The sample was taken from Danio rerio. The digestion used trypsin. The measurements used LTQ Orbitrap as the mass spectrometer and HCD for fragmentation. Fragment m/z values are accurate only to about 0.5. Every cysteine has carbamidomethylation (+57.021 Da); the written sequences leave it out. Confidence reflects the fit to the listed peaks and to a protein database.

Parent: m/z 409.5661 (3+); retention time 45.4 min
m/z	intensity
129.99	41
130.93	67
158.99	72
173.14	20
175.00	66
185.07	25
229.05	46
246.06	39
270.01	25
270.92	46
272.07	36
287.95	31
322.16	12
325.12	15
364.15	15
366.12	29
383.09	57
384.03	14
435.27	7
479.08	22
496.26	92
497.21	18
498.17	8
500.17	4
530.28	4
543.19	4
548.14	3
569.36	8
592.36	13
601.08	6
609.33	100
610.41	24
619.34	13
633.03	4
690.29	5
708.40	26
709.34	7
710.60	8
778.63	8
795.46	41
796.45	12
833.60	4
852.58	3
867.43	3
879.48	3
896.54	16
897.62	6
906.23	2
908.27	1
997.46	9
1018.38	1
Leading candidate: ASATTSVILHAR
Confidence: confident, 99%
PTMs: none | Molecular formula: C52H91N17O17 | Precursor error: -1.2 ppm | Backbone bonds with an ion: 10 of 11 | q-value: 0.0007 | Protein match: Glia-derived nexin isoform X1 (serpine2, A0AC58HAD0) | Neutral mass: 1225.676 Da
Peak assignments: y1 (175.00); y2 (246.06); y3 (383.09); y4 (496.26); y5 (609.33); y6 (708.40); y7 (795.46); y8 (896.54); y9 (997.46); b2 (158.99); y2-NH3 (229.05); y5-NH3 (592.36); y8-NH3 (879.48); y11-H2O^2+ (569.36); a2 (130.93); b8^2+ or y3-NH3 (366.12); y3 isotope (384.03); y4 isotope (497.21); y5 isotope (610.41); y6 isotope (709.34); y7 isotope (796.45); y8 isotope (897.62)